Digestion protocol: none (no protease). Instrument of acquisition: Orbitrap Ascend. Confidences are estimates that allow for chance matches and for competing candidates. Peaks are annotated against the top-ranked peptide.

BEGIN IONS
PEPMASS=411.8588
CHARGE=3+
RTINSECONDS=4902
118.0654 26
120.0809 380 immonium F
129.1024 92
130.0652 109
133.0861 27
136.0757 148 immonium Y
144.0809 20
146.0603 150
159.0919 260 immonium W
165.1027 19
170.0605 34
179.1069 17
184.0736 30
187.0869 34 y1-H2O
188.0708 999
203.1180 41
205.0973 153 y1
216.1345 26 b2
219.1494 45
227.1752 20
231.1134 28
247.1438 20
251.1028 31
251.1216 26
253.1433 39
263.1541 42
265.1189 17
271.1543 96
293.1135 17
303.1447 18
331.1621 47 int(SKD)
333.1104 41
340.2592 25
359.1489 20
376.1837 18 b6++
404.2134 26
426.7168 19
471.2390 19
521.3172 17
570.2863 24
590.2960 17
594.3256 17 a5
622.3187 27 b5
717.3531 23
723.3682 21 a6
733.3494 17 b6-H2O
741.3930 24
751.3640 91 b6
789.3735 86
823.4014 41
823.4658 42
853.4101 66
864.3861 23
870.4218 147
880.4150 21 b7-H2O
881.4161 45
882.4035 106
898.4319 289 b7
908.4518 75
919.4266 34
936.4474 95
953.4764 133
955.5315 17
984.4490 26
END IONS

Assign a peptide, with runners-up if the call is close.
KSKDYEFMW (99%)

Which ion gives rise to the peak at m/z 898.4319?
The peak at m/z 898.4319 is b7: the first 7 residues (KSKDYEF), charge 1+.